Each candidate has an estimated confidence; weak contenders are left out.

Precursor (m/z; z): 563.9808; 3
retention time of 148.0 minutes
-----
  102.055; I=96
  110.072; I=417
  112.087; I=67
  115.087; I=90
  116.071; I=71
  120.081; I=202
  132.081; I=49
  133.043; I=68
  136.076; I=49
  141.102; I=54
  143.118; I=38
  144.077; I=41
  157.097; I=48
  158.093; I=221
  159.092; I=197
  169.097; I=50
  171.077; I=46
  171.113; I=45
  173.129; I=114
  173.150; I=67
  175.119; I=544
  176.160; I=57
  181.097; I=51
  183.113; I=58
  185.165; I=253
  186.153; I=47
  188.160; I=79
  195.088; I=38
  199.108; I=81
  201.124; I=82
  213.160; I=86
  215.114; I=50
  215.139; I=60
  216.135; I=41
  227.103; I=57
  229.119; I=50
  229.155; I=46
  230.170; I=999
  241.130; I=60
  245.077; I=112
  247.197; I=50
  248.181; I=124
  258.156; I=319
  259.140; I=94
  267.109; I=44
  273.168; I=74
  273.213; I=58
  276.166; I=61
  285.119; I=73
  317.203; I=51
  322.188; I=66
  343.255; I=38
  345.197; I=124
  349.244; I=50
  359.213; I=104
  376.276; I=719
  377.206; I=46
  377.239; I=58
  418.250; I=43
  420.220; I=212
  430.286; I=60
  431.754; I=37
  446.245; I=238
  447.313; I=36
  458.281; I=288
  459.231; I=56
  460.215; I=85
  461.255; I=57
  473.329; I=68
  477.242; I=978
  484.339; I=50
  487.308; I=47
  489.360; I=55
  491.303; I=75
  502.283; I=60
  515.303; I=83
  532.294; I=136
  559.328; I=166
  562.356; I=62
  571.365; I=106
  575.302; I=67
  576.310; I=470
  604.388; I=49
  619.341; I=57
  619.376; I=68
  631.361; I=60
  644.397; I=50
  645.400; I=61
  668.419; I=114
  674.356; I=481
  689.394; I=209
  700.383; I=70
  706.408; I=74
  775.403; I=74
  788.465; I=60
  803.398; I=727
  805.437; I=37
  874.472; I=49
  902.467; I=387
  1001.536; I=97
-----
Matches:
  [TMT6plex]-SEIDEVVLVGGSTR, probability 99%
Modified residues: a TMT 6/10/11-plex tag on the N-terminus | Chemical formula: C69[13C]4H125N18[15N]O26 | Calculated mass: 1688.9148 Da | Mass error: +3.4 ppm | Explained intensity: 57% | Bond coverage: 12 of 13 | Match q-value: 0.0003 | Source protein: Heat shock protein 70 (EMIHUDRAFT_442092, R1F8P6) | Neutral mass: 1688.921 Da
What each peak is: 175.119 -> y1, 276.166 -> y2, 420.220 -> y4, 477.242 -> y5, 576.310 -> y6, 689.394 -> y7, 345.197 -> y7++, 788.465 -> y8, 317.203 -> b1, 446.245 -> b2, 559.328 -> b3, 674.356 -> b4, 803.398 -> b5, 902.467 -> b6, 1001.536 -> b7, 158.093 -> y1-NH3, 258.156 -> y2-H2O, 259.140 -> y2-NH3, 459.231 -> y5-H2O, 460.215 -> y5-NH3, 418.250 -> a2, 775.403 -> a5, 874.472 -> a6, 157.097 -> internal VG, 185.165 -> internal VL-CO, 201.124 -> internal ID-CO, 213.160 -> internal VL, 229.119 -> internal ID, 245.077 -> internal DE, 102.055 -> imm E, 112.087 -> imm R-NH3, 230.170 -> cleaved tag

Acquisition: Sample from Emiliania huxleyi. Quantitative TMT proteomics of whole-cell Emiliania huxleyi proteome over a 24 hour light/dark cycle, and comparing calcifying C-cells with non-calcifying N-cells. The design samples time points across the diel cycle. For digestion, trypsin was used. Fragmentation was carried out by HCD, with Q Exactive HF as the instrument.